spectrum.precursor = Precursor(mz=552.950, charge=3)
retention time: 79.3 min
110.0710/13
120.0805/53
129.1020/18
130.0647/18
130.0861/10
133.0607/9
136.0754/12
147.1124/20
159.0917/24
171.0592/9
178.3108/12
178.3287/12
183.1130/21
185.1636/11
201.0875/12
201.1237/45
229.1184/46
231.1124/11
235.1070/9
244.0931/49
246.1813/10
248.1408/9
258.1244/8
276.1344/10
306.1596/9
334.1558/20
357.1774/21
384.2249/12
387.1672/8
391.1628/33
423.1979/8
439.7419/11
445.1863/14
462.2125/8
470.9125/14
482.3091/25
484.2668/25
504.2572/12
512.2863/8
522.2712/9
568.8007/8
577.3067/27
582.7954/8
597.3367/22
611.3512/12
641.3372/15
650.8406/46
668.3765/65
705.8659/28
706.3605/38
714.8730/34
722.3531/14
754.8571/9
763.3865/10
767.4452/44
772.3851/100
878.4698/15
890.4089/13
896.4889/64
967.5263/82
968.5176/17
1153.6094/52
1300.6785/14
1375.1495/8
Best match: IDQFWAEVADHVVK (99%)
PTMs: none; Formula: C77H113N19O22; Monoisotopic mass: 1655.8308 Da; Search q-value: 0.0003; Measured neutral mass: 1655.828 Da; Order not fixed by the main ion series: H11-V12
Fragment ions:
110.07 imm(H)
120.08 imm(F)
129.10 y1-H2O
130.09 y1-NH3
147.11 y1
159.09 imm(W)
201.09 internal-AE
201.12 a2
229.12 b2
244.09 internal-DQ
246.18 y2
248.14 internal-QF-CO
258.12 internal-WA
276.13 internal-QF
306.16 internal-FW-CO
334.16 internal-FW
357.18 b3
384.22 y7++
387.17 internal-WAE
391.16 internal-DQF
423.20 internal-VADH
439.74 y8-H2O++
462.21 internal-QFW
482.31 y4
484.27 y9++
568.80 y10-NH3++
577.31 y10++
597.34 y5
650.84 y11++
668.38 y6
705.87 y12-H2O++
706.36 y12-NH3++
714.87 y12++
763.39 y13-H2O++
767.45 y7
772.39 y13++
878.47 y8-H2O
890.41 b7
896.49 y8
967.53 y9
1153.61 y10
1300.68 y11

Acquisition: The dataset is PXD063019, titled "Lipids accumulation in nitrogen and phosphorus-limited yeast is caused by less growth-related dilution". Species in the dataset: Yarrowia lipolytica and Rhodotorula toruloides. Recorded for this sample: strain: IFO0880; material: cells; method: label-free data-dependent acquisition, Orbitrap Fusion Lumos. Proteins were cut into peptides with trypsin. Spectra were acquired by HCD fragmentation.